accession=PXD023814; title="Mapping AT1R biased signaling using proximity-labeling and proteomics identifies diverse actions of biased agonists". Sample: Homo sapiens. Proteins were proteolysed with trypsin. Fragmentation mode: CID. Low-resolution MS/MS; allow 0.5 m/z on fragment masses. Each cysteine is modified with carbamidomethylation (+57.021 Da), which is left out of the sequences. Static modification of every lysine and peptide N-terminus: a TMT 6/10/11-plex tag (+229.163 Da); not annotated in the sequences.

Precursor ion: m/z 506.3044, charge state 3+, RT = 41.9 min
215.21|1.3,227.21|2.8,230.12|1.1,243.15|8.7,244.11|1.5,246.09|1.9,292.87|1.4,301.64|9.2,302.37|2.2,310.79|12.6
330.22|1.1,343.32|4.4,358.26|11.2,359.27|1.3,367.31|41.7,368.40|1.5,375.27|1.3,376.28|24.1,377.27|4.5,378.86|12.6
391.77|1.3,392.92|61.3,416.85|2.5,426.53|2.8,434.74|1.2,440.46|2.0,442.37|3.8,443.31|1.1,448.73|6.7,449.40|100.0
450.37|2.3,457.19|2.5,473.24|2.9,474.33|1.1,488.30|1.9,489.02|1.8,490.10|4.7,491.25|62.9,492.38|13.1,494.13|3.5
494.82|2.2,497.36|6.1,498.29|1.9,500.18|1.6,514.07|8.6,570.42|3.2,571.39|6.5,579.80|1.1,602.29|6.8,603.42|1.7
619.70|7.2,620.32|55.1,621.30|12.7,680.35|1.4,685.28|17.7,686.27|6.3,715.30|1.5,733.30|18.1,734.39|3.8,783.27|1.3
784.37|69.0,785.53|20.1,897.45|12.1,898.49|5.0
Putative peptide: VIQDVLEDK - 0.99
Mass error: -0.0 ppm
Matched intensity: 85%
Bonds covered: 7 of 8
Protein: Ras GTPase-activating-like protein IQGAP3 (IQGAP3, Q86VI3)
Species: Homo sapiens
Measured neutral mass: 1515.891 Da
What each peak is: y1 at 376.28, y2 at 491.25, y3 at 620.32, y3^2 at 310.79, y4 at 733.30, y4^2 at 367.31, y5^2 at 416.85, b2 at 442.37, b3 at 570.42, b4 at 685.28, b4^2 at 343.32, b5 at 784.37, b5^2 at 392.92, b6 at 897.45, b6^2 at 449.40, b7^2 at 514.07, b8^2 at 571.39, y2-H2O at 473.24, y3-H2O at 602.29, y4-H2O^2 or y1-H2O at 358.26, y1 M+1 at 377.27, b2 M+1 at 443.31, y2-H2O M+1 at 474.33, y2 M+1 at 492.38, y3-H2O M+1 at 603.42, y3 M+1 at 621.30, b4 M+1 at 686.27, y4 M+1 at 734.39, b5 M+1 at 785.53, b6 M+1 at 898.49